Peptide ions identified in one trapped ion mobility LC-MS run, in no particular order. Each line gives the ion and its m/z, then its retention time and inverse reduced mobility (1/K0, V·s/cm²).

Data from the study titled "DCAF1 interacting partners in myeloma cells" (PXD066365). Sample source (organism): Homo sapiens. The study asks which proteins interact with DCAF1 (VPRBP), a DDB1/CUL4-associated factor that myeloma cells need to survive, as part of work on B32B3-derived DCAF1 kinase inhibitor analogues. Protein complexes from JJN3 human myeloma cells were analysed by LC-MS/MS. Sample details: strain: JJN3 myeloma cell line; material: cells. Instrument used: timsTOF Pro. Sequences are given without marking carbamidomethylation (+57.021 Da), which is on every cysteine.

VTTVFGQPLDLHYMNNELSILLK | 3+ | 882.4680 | 111.8 min | 0.999
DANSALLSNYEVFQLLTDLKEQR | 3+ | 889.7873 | 111.2 min | 1.059
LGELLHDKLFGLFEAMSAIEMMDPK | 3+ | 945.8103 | 116.5 min | 1.017
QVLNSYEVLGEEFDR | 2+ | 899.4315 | 92.3 min | 1.089
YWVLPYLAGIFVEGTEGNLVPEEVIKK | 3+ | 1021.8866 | 117.3 min | 1.078
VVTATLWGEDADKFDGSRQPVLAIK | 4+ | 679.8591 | 89.6 min | 0.909
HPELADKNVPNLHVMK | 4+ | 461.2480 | 51.9 min | 0.783
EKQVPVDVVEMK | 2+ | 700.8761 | 54.8 min | 0.984
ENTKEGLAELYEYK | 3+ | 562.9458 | 67.0 min | 0.825
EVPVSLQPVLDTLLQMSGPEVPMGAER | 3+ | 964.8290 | 117.7 min | 1.009
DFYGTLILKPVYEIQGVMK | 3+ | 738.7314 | 109.1 min | 0.915
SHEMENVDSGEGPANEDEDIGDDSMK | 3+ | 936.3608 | 59.1 min | 0.948
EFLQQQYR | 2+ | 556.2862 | 48.7 min | 0.856
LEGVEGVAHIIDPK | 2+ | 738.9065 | 76.3 min | 1.049
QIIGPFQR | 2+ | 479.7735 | 58.4 min | 0.809
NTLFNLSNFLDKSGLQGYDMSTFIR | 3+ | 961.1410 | 111.7 min | 1.038
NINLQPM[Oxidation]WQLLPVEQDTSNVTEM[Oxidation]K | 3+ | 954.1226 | 110.1 min | 1.050
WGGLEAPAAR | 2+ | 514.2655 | 56.3 min | 0.805